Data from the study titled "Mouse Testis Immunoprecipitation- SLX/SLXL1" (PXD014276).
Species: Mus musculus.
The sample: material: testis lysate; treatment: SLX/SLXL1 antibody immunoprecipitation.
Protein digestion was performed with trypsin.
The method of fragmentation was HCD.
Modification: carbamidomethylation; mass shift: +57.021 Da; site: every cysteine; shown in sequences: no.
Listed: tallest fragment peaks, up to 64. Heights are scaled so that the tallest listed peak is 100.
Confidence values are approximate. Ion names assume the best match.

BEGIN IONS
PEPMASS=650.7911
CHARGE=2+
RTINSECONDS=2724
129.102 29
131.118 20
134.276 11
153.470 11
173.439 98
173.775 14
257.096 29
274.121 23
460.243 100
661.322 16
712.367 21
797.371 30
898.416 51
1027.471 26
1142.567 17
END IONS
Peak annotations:
y4: 460.243
y8: 898.416
y7: 797.371
y1-H2O: 129.102
y9: 1027.471
b2: 274.121
Proposed peptide: ICETSSYPTDK
Chance of being right: 0.90
Runners-up: none
Elemental formula: C54H85N13O22S | Calculated monoisotopic mass: 1299.5653 Da | Matched intensity: 52% | Backbone bonds with an ion: 4 of 10 | Species: Mus musculus | Observed mass: 1299.568 Da | Residues the ladder does not order: I1-C2, S5-Y7, P8-K11